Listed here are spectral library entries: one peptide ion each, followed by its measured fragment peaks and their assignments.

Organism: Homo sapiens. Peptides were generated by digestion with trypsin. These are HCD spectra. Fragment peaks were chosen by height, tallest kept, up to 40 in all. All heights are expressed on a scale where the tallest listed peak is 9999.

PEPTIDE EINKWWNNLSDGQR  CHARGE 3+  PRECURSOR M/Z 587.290
[
	129.07 [315]
	129.10 [809]
	130.07 [1494]
	159.09 [1463] = W immonium
	175.12 [753] = y_1
	197.13 [1402]
	209.09 [312]
	215.14 [2458] = a_2
	225.12 [445] = b_2-H2O
	226.12 [956]
	229.09 [361] = int(NN)
	243.15 [584]
	339.17 [379] = b_3-H2O
	360.20 [4714] = y_3
	397.71 [323]
	406.22 [721]
	429.23 [439] = int(NKW)
	467.26 [450] = b_4-H2O
	475.23 [2651] = y_4
	534.26 [405] = b_8-H2O++
	562.26 [9999] = y_5
	635.33 [375]
	636.32 [321]
	653.34 [1167] = b_5-H2O
	675.34 [2037] = y_6
	685.33 [313]
	751.36 [352]
	759.37 [821] = y_12++
	772.36 [490] = y_7-NH3
	789.39 [1339] = y_7
	839.42 [669] = b_6-H2O
	843.40 [343]
	886.41 [428] = y_8-NH3
	903.43 [961] = y_8
	936.44 [322]
	953.46 [342] = b_7-H2O
	1050.48 [679]
	1067.51 [575] = b_8-H2O
	1089.51 [729] = y_9
	1275.59 [489] = y_10
]
Probability correct: 0.99

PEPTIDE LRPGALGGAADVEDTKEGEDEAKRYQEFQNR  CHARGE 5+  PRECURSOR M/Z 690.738
[
	129.10 [2844]
	136.08 [2486] = Y immonium
	187.11 [2983]
	253.17 [3054] = b_2-NH3
	265.12 [3454]
	270.19 [3103] = b_2
	290.70 [2942]
	333.21 [3088] = b_7++
	361.72 [5522] = b_8++
	397.24 [3957] = b_9++
	495.30 [9999] = b_5
	608.39 [3684] = b_6
	676.33 [3186] = y_16+++
	710.01 [2944] = y_17+++
	710.34 [6567] = y_17+++ iso1
	722.43 [8422] = b_8
	734.87 [3947] = y_11++
	748.35 [3398] = y_18+++
	765.47 [2883] = a_9
	785.36 [2605]
	791.37 [9716] = y_19+++
	792.04 [3327]
	793.47 [5102] = b_9
	824.39 [5390] = y_20+++
	824.74 [3781]
	825.05 [4233]
	825.40 [2496]
	862.73 [6264] = y_21+++
	885.43 [6957]
	886.43 [8251]
	886.74 [8720]
	948.12 [4091]
	949.94 [7319] = y_15++
	950.46 [8573]
	979.55 [3479]
	1014.00 [3725]
	1064.53 [2534]
	1122.05 [3200]
	1122.53 [3017]
	1186.58 [3562]
]
Probability correct: 0.99